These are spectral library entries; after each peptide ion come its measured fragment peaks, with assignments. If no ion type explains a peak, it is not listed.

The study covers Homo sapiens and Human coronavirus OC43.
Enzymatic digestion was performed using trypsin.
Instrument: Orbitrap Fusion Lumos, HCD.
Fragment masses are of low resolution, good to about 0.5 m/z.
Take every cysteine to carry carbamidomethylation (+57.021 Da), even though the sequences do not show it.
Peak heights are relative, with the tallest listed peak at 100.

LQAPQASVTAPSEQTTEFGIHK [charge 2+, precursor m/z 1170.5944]
    Peak: 1015.0, Intensity: 100 y19 2+
    Peak: 1373.7, Intensity: 96 y12
    Peak: 1545.7, Intensity: 43 y14
    Peak: 242.2, Intensity: 30 b2
    Peak: 1050.4, Intensity: 28 y20 2+
    Peak: 1731.9, Intensity: 25 y16
    Peak: 601.3, Intensity: 24 y5
    Peak: 609.3, Intensity: 21 b6
    Peak: 284.2, Intensity: 20 y2
    Peak: 1444.7, Intensity: 20 y13
    Peak: 313.2, Intensity: 18 b3
    Peak: 454.2, Intensity: 15 y4
    Peak: 1356.6, Intensity: 14 y12-NH3
    Peak: 967.4, Intensity: 13 b10
    Peak: 831.5, Intensity: 12 y7
    Peak: 538.1, Intensity: 12 b5
P(correct): 0.99

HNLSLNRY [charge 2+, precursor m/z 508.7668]
    Peak: 765.6, Intensity: 100 y6
    Peak: 879.4, Intensity: 99 y7
    Peak: 252.1, Intensity: 62 b2
    Peak: 652.3, Intensity: 43 y5
    Peak: 880.5, Intensity: 41 y7 M+1
    Peak: 418.7, Intensity: 24 b7 2+
    Peak: 235.1, Intensity: 13 b2-NH3
    Peak: 347.2, Intensity: 13 b3-H2O
    Peak: 862.5, Intensity: 12 y7-NH3
    Peak: 653.3, Intensity: 12 y5 M+1
    Peak: 365.2, Intensity: 12 b3
    Peak: 224.1, Intensity: 7 a2
P(correct): 0.99